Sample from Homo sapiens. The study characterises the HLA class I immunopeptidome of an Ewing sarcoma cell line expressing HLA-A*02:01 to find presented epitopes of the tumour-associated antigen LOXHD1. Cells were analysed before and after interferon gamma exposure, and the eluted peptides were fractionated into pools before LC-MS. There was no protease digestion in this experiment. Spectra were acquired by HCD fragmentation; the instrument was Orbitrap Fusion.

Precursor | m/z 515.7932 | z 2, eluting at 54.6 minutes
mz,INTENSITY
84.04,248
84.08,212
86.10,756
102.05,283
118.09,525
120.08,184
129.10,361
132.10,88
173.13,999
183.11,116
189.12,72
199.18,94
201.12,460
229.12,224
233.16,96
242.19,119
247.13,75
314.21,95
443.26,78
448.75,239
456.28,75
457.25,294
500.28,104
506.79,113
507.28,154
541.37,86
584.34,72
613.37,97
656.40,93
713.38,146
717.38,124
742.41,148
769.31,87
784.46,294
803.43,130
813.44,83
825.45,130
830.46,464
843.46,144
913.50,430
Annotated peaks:
y1 +V: 118.09
y2 +E: 247.13
y6: 717.38
y7 +L: 830.46
b2 +SL: 201.12
b3 +L: 314.21
b5 +KV: 541.37
b6 +D: 656.40
b7 +Q: 784.46
b8 +E: 913.50
b8²⁺: 457.25
y2-H2O: 229.12
y7-NH3: 813.44
b2-H2O: 183.11
a2: 173.13
prec-H2O²⁺: 506.79
prec-NH3²⁺: 507.28
internal-LK: 242.19
internal-LKVD: 456.28
immonium E-H2O: 84.04
immonium K-NH3: 84.08
immonium L/I: 86.10
immonium E: 102.05
Best hit: SLLKVDQEV, 0.99
PTMs: none; Elemental formula: C45H79N11O16; Monoisotopic mass: 1029.5706 Da; Mass error: +1.2 ppm; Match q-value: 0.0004; From protein: Proteasome activator complex subunit 3 (PSME3, P61289); Location: 3-11; Residues the ladder does not order: S1-L2, K4-V5
Another precursor seems to contribute: RLTELETAV, charge 2, m/z 516.29; its peaks: y2 189.12, b4 500.28, b5 613.37, b6 742.41, b7 843.46